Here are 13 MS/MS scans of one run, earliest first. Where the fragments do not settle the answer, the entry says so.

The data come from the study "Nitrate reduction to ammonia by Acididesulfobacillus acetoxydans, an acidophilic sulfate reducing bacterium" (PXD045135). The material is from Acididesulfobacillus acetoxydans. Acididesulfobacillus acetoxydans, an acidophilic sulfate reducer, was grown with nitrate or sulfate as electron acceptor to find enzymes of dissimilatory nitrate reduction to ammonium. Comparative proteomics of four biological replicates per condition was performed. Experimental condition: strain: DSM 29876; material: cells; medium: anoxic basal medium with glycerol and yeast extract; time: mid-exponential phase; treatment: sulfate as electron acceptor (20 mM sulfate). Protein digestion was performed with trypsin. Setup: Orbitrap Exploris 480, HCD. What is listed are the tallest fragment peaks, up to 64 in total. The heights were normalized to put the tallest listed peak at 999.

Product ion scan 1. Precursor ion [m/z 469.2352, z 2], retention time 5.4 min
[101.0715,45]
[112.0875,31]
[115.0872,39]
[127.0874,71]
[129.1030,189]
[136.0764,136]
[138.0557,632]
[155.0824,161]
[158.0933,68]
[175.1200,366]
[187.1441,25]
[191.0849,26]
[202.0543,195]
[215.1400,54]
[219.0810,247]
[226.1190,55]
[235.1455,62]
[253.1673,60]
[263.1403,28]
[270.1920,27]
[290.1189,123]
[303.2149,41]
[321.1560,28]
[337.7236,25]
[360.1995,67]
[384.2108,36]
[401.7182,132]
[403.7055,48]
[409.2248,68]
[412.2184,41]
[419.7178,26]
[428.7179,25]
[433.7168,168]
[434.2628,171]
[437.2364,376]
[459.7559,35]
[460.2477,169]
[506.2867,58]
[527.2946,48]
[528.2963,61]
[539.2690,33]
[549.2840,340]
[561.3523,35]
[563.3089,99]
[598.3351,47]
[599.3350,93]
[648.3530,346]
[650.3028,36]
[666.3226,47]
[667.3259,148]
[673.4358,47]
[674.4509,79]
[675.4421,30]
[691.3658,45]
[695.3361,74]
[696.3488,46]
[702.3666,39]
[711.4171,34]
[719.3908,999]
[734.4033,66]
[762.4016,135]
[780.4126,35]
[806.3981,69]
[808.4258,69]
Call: AM[+15.9949]AVDMKR
Assignment confidence: firm
Error: +4.0 ppm
Cleavages seen: 6 of 7
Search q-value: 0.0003
Annotation:
ion	m/z
y(1)	175.1200
y(2)	303.2149
y(4)	549.2840
y(5)	648.3530
y(6)	719.3908
y(6) 2+	360.1995
y(7) 2+	433.7168
b(2)	219.0810
b(3)	290.1189
y(1)-NH3	158.0933
y(6)-NH3	702.3666
y(7)-CH4SO 2+	401.7182
b(2)-CH4SO	155.0824
b(3)-CH4SO	226.1190
a(2)	191.0849
prec-CH4SO 2+	437.2364
immonium R-NH3	112.0875
Probably co-isolated: LRQEAYR/2 at m/z 468.26, with b(2) 270.1920, y(3) 409.2248, b(4) 527.2946, b(5) 598.3351, y(5) 666.3226

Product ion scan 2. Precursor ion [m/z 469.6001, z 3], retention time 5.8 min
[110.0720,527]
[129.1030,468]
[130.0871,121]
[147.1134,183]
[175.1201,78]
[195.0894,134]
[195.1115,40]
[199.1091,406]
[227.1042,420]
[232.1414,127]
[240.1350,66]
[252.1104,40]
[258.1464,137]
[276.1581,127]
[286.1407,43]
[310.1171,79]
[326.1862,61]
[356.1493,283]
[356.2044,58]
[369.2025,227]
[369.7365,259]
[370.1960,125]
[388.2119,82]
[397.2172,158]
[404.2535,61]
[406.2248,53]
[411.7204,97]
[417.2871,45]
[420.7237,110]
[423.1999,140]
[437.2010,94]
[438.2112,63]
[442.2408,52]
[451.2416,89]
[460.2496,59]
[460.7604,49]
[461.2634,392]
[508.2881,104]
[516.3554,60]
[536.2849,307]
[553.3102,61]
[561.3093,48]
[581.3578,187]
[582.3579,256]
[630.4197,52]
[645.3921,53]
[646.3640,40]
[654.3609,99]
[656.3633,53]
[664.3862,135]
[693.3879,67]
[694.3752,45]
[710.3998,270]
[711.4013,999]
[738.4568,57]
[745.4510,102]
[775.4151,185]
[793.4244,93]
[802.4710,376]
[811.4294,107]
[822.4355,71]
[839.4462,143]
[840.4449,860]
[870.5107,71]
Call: VSVHNPQEVAKAK
Assignment confidence: good
Error: +7.6 ppm
Cleavages seen: 7 of 12
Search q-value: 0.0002
Annotation:
ion	m/z
y(1)	147.1134
y(4)	417.2871
y(5)	516.3554
y(6)	645.3921
y(8)	870.5107
y(10) 2+	561.3093
y(12) 2+	654.3609
y(1)-H2O	129.1030
y(1)-NH3	130.0871
immonium H	110.0720
Probably co-isolated: HGDLLKEK/2 at m/z 470.27, with b(2) 195.0894, y(2) 276.1581, b(3) 310.1171, y(3) 404.2535, b(4) 423.1999, b(5) 536.2849, y(5) 630.4197, b(6) 664.3862, y(6) 745.4510, b(7) 793.4244, y(7) 802.4710

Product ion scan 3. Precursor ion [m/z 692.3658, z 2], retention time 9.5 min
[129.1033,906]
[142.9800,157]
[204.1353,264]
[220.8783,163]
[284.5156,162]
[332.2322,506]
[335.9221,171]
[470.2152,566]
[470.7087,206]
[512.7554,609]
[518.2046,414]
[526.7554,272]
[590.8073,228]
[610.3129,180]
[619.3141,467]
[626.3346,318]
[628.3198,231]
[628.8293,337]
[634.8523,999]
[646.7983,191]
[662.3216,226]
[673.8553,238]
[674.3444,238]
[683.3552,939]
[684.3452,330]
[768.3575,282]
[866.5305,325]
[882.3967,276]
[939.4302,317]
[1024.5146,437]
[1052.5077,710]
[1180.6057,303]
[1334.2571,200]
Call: DMRDHLNGIKGK
Assignment confidence: firm
Error: +5.9 ppm
Cleavages seen: 8 of 11
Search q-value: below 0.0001
Annotation:
ion	m/z
y(2)	204.1353
y(3)	332.2322
y(8)	866.5305
y(11) 2+	634.8523
b(4)	518.2046
b(6)	768.3575
b(7)	882.3967
b(8)	939.4302
b(8) 2+	470.2152
b(9)	1052.5077
b(9) 2+	526.7554
b(10)	1180.6057
b(10) 2+	590.8073
b(11) 2+	619.3141
y(1)-H2O	129.1033
y(11)-NH3 2+	626.3346
b(11)-H2O 2+	610.3129
a(9)	1024.5146
prec-H2O 2+	683.3552

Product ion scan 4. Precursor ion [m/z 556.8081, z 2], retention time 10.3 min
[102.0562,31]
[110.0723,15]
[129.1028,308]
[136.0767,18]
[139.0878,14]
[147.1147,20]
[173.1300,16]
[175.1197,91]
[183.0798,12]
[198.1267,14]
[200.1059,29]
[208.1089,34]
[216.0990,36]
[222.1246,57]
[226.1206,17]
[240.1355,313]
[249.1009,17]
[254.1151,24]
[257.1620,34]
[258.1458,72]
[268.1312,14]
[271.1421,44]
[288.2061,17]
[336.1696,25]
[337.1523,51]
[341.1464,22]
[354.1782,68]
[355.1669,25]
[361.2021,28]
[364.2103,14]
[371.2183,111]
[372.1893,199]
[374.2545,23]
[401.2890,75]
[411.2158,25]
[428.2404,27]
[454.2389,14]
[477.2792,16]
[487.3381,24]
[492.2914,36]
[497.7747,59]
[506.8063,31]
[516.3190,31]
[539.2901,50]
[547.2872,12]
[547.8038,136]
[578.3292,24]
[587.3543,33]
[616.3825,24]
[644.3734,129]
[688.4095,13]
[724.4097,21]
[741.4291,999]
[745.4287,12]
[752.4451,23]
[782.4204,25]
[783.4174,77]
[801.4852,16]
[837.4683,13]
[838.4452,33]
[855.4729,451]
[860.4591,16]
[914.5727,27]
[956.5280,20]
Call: EKNPGADIIR
Assignment confidence: firm
Error: +2.8 ppm
Cleavages seen: 9 of 9
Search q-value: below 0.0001
Annotation:
ion	m/z
y(1)	175.1197
y(2)	288.2061
y(3)	401.2890
y(4)	516.3190
y(5)	587.3543
y(6)	644.3734
y(7)	741.4291
y(7) 2+	371.2183
y(8)	855.4729
y(8) 2+	428.2404
y(9) 2+	492.2914
b(2)	258.1458
b(3)	372.1893
y(7)-NH3	724.4097
y(8)-H2O	837.4683
y(8)-NH3	838.4452
b(2)-H2O	240.1355
b(3)-H2O	354.1782
b(3)-NH3	355.1669
a(1)	102.0562
prec-H2O 2+	547.8038
int(PGA)	226.1206
int(PGAD)	341.1464

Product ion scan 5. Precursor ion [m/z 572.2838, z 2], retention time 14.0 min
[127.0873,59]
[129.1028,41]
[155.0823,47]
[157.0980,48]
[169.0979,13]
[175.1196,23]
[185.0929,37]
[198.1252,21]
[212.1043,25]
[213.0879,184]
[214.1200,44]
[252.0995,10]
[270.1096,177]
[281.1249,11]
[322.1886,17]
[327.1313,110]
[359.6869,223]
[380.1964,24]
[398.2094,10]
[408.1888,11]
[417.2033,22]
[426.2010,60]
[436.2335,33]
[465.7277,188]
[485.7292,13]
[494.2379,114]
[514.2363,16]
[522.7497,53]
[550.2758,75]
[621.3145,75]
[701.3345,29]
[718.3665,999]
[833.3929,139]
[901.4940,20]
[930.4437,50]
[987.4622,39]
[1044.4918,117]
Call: VGGPDPANNFR
Assignment confidence: firm
Error: +5.4 ppm
Cleavages seen: 10 of 10
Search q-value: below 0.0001
Annotation:
ion	m/z
y(1)	175.1196
y(2)	322.1886
y(3)	436.2335
y(4)	550.2758
y(5)	621.3145
y(6)	718.3665
y(6) 2+	359.6869
y(7)	833.3929
y(7) 2+	417.2033
y(8)	930.4437
y(8) 2+	465.7277
y(9)	987.4622
y(9) 2+	494.2379
y(10)	1044.4918
y(10) 2+	522.7497
b(2)	157.0980
b(3)	214.1200
b(5)	426.2010
y(6)-NH3	701.3345
y(9)-NH3 2+	485.7292
y(10)-NH3 2+	514.2363
b(5)-H2O	408.1888
a(2)	129.1028
int(GP-CO)	127.0873
int(GP)	155.0823
int(PA)	169.0979
int(PD-CO)	185.0929
int(GGP)	212.1043
int(PD)	213.0879
int(GPD)	270.1096
int(GGPD)	327.1313

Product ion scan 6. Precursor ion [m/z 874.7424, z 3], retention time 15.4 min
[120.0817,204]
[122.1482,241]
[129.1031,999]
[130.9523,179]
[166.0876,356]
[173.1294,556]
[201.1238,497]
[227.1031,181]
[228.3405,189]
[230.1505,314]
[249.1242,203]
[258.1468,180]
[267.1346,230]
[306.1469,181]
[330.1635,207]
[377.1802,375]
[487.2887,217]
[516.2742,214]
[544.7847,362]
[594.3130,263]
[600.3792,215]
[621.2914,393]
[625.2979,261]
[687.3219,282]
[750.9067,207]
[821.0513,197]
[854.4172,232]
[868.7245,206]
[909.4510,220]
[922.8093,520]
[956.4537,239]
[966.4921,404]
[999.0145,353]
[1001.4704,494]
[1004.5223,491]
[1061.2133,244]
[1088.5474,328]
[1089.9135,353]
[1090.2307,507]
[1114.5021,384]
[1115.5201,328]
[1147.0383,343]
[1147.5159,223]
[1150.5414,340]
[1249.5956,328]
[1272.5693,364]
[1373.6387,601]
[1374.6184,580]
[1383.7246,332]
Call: SLEPERSEESQTPQKM[+15.9949]QPEAGTF
Assignment confidence: good
Error: +5.3 ppm
Cleavages seen: 8 of 22
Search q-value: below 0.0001
Annotation:
ion	m/z
y(1)	166.0876
y(2)	267.1346
y(6)	621.2914
y(11)	1249.5956
y(11) 2+	625.2979
y(20) 2+	1147.0383
b(2)	201.1238
b(3)	330.1635
b(11)	1272.5693
b(12)	1373.6387
b(12) 2+	687.3219
b(17) 2+	1001.4704
b(19) 2+	1114.5021
y(2)-H2O	249.1242
y(3)-H2O	306.1469
y(4)-H2O	377.1802
y(10)-CH4SO	1088.5474
a(2)	173.1294
prec-H2O 3+	868.7245
int(EP)	227.1031
immonium F	120.0817

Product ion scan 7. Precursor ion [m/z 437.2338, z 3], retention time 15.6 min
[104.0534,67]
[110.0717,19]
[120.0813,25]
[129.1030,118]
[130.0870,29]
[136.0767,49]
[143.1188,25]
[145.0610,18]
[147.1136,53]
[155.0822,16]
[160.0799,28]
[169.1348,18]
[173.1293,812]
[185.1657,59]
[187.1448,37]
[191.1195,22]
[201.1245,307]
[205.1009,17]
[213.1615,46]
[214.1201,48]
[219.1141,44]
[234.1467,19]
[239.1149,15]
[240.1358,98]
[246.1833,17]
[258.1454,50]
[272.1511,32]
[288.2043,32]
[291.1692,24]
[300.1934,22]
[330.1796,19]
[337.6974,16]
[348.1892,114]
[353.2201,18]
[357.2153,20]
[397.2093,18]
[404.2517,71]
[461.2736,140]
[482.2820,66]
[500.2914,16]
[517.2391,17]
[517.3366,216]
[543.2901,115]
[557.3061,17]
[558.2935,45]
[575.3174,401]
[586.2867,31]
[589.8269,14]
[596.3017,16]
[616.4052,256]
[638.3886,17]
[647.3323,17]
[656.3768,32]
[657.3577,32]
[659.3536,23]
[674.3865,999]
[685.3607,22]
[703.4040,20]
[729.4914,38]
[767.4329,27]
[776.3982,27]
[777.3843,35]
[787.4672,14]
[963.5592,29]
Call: MTNPVELKYSK
Assignment confidence: good
Error: +3.7 ppm
Cleavages seen: 7 of 10
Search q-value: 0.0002
Annotation:
ion	m/z
y(1)	147.1136
y(2)	234.1467
y(3)	397.2093
y(5)	638.3886
y(6)	767.4329
y(8)	963.5592
y(8) 2+	482.2820
y(10) 2+	589.8269
y(1)-H2O	129.1030
y(1)-NH3	130.0870
a(2)	205.1009
immonium M	104.0534
immonium Y	136.0767

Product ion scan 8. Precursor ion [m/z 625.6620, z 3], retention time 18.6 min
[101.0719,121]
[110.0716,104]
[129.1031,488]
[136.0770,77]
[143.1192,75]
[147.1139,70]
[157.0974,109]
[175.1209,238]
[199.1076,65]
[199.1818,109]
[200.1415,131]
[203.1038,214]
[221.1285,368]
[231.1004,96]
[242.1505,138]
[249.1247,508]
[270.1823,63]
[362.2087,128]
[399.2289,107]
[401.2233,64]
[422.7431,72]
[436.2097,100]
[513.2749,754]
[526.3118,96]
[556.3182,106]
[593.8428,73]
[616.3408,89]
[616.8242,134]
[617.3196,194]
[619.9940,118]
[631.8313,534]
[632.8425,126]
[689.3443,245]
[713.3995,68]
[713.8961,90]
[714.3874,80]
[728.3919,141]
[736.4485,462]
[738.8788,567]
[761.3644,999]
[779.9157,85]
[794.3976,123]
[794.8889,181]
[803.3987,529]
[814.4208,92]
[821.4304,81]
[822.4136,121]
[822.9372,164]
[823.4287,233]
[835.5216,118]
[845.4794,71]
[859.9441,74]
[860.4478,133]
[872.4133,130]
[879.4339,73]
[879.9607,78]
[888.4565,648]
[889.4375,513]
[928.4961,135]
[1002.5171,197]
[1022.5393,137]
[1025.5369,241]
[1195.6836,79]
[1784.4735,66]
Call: VGLEVDYRPGEEEKVR
Assignment confidence: good
Error: +5.7 ppm
Cleavages seen: 7 of 15
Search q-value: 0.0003
Annotation:
ion	m/z
y(1)	175.1209
y(10) 2+	631.8313
y(11) 2+	689.3443
y(12) 2+	738.8788
y(13) 2+	803.3987
y(14) 2+	859.9441
y(15) 2+	888.4565
b(2)	157.0974
b(3)	270.1823
b(4)	399.2289
y(13)-H2O 2+	794.3976
y(13)-NH3 2+	794.8889
a(2)	129.1031
prec-NH3 3+	619.9940
immonium Y	136.0770
y(14) 2+ isotope	860.4478

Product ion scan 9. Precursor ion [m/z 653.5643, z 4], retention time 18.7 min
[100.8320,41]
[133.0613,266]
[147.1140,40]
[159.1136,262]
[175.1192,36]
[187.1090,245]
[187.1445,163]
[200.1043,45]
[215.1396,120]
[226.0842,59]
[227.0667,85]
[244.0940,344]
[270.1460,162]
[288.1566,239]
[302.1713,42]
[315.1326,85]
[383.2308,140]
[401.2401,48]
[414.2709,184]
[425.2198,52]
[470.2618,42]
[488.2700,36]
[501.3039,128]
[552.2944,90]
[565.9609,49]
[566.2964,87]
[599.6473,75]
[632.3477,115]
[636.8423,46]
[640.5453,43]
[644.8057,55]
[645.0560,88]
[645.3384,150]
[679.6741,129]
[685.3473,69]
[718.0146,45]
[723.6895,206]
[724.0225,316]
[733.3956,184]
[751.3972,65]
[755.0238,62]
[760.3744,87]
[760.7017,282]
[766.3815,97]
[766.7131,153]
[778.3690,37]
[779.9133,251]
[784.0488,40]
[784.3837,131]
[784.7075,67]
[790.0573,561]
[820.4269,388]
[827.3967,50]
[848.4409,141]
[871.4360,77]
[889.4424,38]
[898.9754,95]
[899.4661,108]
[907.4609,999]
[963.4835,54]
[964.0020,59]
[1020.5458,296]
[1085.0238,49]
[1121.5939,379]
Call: DQAQDQETHGGATSSAAEHFLRVR
Assignment confidence: good
Error: +4.2 ppm
Cleavages seen: 11 of 23
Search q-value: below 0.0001
Annotation:
ion	m/z
y(1)	175.1192
y(11) 2+	636.8423
y(14) 2+	751.3972
y(15) 2+	779.9133
y(16) 2+	848.4409
y(16) 3+	565.9609
y(17) 2+	898.9754
y(17) 3+	599.6473
y(18) 2+	963.4835
y(19) 3+	685.3473
y(20) 2+	1085.0238
y(20) 3+	723.6895
y(21) 3+	766.3815
y(22) 3+	790.0573
b(2)	244.0940
b(3)	315.1326
y(7)-NH3 2+	470.2618
b(2)-H2O	226.0842
b(2)-NH3	227.0667
y(16) 3+ isotope	566.2964
y(20) 3+ isotope	724.0225
y(21) 3+ isotope	766.7131
Probably co-isolated: SVTLSSTMSPAVK/2 at m/z 654.35, with y(1) 147.1140, b(2) 187.1090, b(3) 288.1566, b(4) 401.2401, y(4) 414.2709, b(5) 488.2700, y(5) 501.3039, y(6) 632.3477, y(7) 733.3956, y(8) 820.4269, y(9) 907.4609, y(10) 1020.5458, y(11) 1121.5939

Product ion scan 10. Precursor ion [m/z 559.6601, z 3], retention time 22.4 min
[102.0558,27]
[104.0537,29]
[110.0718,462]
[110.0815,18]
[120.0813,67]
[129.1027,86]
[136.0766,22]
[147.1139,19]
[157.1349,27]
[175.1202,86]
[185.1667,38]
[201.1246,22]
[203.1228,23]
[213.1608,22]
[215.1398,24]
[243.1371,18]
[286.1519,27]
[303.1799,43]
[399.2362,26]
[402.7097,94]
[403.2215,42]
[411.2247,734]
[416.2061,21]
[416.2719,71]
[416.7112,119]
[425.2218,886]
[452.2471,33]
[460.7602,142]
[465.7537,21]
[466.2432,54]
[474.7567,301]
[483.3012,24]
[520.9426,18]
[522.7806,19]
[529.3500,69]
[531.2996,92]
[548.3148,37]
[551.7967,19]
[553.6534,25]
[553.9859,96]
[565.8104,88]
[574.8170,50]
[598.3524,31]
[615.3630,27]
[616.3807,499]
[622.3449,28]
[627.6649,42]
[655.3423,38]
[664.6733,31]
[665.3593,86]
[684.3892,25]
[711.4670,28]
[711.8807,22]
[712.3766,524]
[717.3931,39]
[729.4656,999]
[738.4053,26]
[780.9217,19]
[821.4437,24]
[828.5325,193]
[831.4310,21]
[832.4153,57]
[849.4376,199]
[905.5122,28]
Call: ALREAGNHVISILGAR
Assignment confidence: good
Error: +6.1 ppm
Cleavages seen: 7 of 15
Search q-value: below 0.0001
Annotation:
ion	m/z
y(1)	175.1202
y(3)	303.1799
y(5)	529.3500
y(6)	616.3807
y(7)	729.4656
y(8)	828.5325
y(9) 2+	483.3012
b(7)	712.3766
b(8)	849.4376
b(8) 2+	425.2218
b(9) 2+	474.7567
b(10) 2+	531.2996
b(11) 2+	574.8170
y(3)-NH3	286.1519
y(4)-NH3	399.2362
y(14)-NH3 2+	738.4053
b(8)-H2O	831.4310
b(8)-NH3	832.4153
b(8)-NH3 2+	416.7112
b(9)-H2O 2+	465.7537
b(9)-NH3 2+	466.2432
b(10)-NH3 2+	522.7806
b(11)-H2O 2+	565.8104
a(2)	157.1349
a(8)	821.4437
prec-H2O 3+	553.6534
prec-NH3 3+	553.9859
int(VI-CO)	185.1667
int(IS)	201.1246
int(VI)	213.1608
immonium E	102.0558
immonium H	110.0718

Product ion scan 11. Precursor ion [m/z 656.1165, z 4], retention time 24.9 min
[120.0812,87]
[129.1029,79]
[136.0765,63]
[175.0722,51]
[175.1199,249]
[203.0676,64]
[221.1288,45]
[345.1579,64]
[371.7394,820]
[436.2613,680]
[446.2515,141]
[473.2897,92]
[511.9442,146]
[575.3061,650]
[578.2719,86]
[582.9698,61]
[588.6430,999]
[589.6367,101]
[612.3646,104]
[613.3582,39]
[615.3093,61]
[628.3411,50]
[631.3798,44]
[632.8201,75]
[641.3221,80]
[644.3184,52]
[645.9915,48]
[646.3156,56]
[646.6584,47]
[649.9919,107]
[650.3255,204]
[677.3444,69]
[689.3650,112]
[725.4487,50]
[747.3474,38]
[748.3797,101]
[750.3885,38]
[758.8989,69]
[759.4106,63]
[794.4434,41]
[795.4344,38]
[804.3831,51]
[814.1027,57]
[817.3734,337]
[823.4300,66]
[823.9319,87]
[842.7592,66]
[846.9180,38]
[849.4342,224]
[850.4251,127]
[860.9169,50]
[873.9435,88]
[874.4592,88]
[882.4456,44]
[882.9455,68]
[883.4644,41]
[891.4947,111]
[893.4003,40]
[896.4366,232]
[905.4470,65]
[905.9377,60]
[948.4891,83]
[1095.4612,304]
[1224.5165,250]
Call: KVGGQTISYGLKDGGVGIPYTAQAIK
Assignment confidence: tentative
Annotation:
ion	m/z
y(6)	631.3798
y(7)	794.4434
y(8)	891.4947
y(8) 2+	446.2515
y(1)-H2O	129.1029
immonium Y	136.0765
Probably co-isolated: FGGTVTAVSMGGAR/2 at m/z 655.83, with y(1) 175.1199, y(6) 578.2719, y(7) 677.3444, y(8) 748.3797, y(10) 948.4891

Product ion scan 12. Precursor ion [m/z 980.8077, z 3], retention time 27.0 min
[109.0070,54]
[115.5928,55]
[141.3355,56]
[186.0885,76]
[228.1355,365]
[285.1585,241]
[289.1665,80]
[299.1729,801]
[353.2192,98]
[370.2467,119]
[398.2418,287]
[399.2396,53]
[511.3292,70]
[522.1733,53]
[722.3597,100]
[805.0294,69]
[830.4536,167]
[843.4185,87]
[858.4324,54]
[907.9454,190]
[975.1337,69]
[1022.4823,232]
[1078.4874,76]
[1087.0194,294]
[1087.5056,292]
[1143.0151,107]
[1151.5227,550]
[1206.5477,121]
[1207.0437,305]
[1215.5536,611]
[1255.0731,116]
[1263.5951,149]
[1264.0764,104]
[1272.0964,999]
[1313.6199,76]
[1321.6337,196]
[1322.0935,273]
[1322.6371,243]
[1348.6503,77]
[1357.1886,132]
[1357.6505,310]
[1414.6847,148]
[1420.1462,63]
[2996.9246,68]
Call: INAVLQEENDELEQENRELQQENR
Assignment confidence: good
Error: +5.3 ppm
Cleavages seen: 10 of 23
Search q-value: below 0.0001
Annotation:
ion	m/z
y(2)	289.1665
y(11) 2+	722.3597
y(13) 2+	843.4185
y(14) 2+	907.9454
y(16) 2+	1022.4823
y(18) 2+	1151.5227
y(19) 2+	1215.5536
y(20) 2+	1272.0964
y(21) 2+	1321.6337
b(2)	228.1355
b(3)	299.1729
b(4)	398.2418
b(5)	511.3292
y(17)-NH3 2+	1078.4874
y(18)-NH3 2+	1143.0151
y(19)-H2O 2+	1206.5477
y(19)-NH3 2+	1207.0437
y(20)-NH3 2+	1263.5951
y(22)-NH3 2+	1348.6503
a(4)	370.2467
prec-NH3 3+	975.1337
int(NA)	186.0885
int(NAV)	285.1585
int(REL)	399.2396

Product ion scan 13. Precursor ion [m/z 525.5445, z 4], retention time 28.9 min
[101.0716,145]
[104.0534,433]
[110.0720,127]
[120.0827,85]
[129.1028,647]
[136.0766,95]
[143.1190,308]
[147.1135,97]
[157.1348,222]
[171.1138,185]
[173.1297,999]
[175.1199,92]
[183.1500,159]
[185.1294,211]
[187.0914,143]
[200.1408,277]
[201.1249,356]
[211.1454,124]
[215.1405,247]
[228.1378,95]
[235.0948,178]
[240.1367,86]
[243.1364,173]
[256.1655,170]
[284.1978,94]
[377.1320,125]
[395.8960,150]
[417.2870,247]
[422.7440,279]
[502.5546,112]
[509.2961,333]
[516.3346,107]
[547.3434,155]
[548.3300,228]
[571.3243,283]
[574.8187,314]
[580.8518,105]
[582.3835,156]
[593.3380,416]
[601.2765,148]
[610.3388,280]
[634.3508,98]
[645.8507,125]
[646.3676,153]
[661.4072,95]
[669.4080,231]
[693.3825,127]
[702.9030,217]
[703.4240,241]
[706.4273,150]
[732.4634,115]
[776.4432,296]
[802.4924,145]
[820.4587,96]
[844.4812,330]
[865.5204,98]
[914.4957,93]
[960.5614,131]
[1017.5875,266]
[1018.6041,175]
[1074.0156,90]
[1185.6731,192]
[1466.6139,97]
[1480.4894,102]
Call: SLLEEDKVPLAQDLMAKAK
Assignment confidence: good
Error: +6.9 ppm
Cleavages seen: 7 of 18
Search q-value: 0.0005
Annotation:
ion	m/z
y(1)	147.1135
y(4)	417.2870
y(5)	548.3300
y(6)	661.4072
y(7)	776.4432
y(11)	1185.6731
y(11) 2+	593.3380
y(11) 3+	395.8960
b(2)	201.1249
b(8)	914.4957
y(1)-H2O	129.1028
y(2)-H2O	200.1408
y(12)-NH3 2+	634.3508
y(15)-NH3 2+	820.4587
a(2)	173.1297
immonium Q	101.0716
immonium M	104.0534